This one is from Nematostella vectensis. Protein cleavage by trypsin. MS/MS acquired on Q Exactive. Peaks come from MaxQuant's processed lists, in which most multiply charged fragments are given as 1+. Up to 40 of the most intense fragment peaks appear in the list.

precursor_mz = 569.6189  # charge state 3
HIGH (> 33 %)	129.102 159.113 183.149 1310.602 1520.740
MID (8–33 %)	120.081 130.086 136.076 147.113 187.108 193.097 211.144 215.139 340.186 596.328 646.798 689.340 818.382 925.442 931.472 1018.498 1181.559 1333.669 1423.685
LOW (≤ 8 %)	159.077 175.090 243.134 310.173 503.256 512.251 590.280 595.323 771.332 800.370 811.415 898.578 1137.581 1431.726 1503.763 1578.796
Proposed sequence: SVPIEYSIEC(+57.02)ERPK
Confidence: 99%
Molecular formula: C74H119N19O25S
Calculated monoisotopic mass: 1705.8345 Da
Precursor error: +0.2 ppm
Intensity explained: 71%
From protein: Uncharacterized protein (NEMVEDRAFT_v1g247228, A7ST00)
Organism: Nematostella vectensis
Fragment assignments:
129.102 y1-H2O
130.086 y1-NH3
136.076 Y immonium
147.113 y1
159.113 a2
183.149 internal-PI-CO
187.108 b2
211.144 internal-PI
215.139 internal-IE-CO
243.134 internal-IE
340.186 internal-PIE
590.280 internal-PIEYS
646.798 y10-H2O^2
800.370 y6-H2O
818.382 y6
931.472 y7
1181.559 y9
1310.602 y10
1423.685 y11
1520.740 y12